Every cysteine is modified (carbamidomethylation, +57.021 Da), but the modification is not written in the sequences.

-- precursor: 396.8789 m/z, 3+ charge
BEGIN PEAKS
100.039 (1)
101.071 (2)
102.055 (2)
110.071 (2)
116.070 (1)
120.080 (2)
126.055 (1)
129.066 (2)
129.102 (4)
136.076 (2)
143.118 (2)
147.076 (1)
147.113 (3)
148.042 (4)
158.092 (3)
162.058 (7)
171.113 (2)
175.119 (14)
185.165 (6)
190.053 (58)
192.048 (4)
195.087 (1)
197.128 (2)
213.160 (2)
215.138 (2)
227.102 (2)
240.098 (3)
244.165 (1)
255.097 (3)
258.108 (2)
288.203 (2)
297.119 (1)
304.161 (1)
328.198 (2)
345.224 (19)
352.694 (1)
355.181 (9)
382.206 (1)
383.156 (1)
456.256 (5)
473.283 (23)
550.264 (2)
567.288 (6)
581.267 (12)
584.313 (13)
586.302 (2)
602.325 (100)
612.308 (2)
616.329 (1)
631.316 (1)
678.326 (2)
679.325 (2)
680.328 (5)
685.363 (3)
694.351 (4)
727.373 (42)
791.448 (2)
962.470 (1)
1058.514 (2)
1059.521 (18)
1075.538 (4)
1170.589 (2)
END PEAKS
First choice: IHGHIDQVNR [0.55]
Fragment matches: 101.071 imm(Q), 110.071 imm(H), 158.092 y1-NH3, 175.119 y1, 631.316 y5, 727.373 y6-NH3, 1058.514 y9-NH3, 1075.538 y9

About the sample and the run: The sample derives from Nicotiana benthamiana. Sample details: material: leaf nuclear fractions and isolated Cajal bodies; extract: fluorescence-activated sorted nuclei and particles, crosslink reversed; method: label-free, Orbitrap Exploris 480, top20 HCD; pooled peak list. The digesting enzyme was trypsin. Charge deconvolution was applied to those fragments whose charge was readable.